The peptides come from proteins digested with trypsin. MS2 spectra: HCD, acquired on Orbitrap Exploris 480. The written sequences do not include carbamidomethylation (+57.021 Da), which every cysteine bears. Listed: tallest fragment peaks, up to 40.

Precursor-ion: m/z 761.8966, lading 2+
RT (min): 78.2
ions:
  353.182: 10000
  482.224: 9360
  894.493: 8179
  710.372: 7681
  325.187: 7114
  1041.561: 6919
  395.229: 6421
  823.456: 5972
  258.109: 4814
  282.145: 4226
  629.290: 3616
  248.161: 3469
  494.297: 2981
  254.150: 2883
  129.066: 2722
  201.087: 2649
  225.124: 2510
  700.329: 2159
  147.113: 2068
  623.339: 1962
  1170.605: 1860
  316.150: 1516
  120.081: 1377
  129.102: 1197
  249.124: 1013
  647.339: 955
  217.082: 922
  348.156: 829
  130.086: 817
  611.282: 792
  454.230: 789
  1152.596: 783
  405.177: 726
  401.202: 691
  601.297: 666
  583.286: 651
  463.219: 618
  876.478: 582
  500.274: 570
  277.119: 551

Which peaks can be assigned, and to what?
147.11 y1; 248.16 y2; 395.23 y3; 494.30 y4; 623.34 y5; 710.37 y6; 823.46 y7; 894.49 y8; 1041.56 y9; 1170.61 y10; 225.12 b2; 282.15 b3; 353.18 b4; 482.22 b5; 629.29 b6; 700.33 b7; 129.10 y1-H2O; 130.09 y1-NH3; 876.48 y8-H2O; 1152.60 y10-H2O; 611.28 b6-H2O; 254.15 a3; 325.19 a4; 454.23 a5; 601.30 a6; 129.07 internal GA; 201.09 internal AE; 217.08 internal SE; 249.12 internal FT; 258.11 internal GAE; 277.12 internal EF; 316.15 internal SEV; 348.16 internal AEF; 401.20 internal ALSE; 405.18 internal GAEF; 463.22 internal SEVF; 120.08 imm(F)

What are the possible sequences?
(pyro)-QLGAEFALSEVFTK (confidence 99%)

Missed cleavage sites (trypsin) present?
None were missed.

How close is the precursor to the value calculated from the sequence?
The mass error is +4.7 ppm, as the calculated m/z is 761.8930.